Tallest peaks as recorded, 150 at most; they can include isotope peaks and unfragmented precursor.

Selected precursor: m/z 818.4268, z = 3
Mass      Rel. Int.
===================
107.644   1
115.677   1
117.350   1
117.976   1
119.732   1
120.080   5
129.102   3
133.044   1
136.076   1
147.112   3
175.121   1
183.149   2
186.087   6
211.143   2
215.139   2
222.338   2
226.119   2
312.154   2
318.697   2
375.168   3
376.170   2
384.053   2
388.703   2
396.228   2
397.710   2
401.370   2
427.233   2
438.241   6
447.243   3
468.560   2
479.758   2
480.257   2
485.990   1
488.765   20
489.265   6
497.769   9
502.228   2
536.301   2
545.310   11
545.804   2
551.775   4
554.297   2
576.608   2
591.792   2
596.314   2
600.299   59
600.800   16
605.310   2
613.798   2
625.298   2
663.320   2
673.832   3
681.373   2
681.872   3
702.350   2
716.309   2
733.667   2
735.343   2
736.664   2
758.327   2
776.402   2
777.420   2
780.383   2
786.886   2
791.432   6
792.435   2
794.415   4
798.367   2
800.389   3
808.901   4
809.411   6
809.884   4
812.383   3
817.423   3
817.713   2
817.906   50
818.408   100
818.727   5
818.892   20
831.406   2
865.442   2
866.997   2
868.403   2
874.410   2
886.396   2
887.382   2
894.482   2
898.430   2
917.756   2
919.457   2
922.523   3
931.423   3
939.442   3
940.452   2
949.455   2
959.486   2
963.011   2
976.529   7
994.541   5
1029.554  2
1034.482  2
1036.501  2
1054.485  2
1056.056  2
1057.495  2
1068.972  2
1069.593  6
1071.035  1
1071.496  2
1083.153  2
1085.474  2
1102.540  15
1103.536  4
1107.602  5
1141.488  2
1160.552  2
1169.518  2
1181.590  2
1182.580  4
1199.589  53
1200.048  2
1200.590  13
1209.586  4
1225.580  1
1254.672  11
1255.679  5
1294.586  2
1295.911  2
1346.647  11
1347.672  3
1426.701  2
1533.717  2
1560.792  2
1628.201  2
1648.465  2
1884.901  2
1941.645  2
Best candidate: GQPKANPTVTLFPPSSEELQANK - fairly confident, 90%
Mods: none
Formula: C108H173N29O36
Calculated mass: 2452.2598 Da
Measured neutral mass: 2452.259 Da
Fragment ions:
600.30,y11^2
1199.59,y11
488.77,b10-18^2
600.80,y11^2 M+1
1102.54,y10
1200.59,y11 M+1
1346.65,y12
545.31,b11-18^2
1254.67,b12
497.77,b10^2
976.53,b10-18
489.27,b10-18^2 M+1
438.24,b9-18^2
186.09,b2
994.54,b10
1107.60,b11
1255.68,b12 M+1
120.08,immonium F
1103.54,y10 M+1
794.42,b8
551.78,y10^2
1182.58,y11-17
673.83,y12^2
447.24,b9^2
147.11,y1
129.10,y1-18
596.31,b6
215.14,internal-TL
397.71,b8^2
1181.59,y11-18
545.80,b11-17^2
388.70,b8-18^2
591.79,y11-17^2
1560.79,y14
831.41,y7
776.40,b8-18
226.12,internal-QP

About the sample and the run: MS/MS fragmentation: HCD. Sample: chemically synthesised peptides.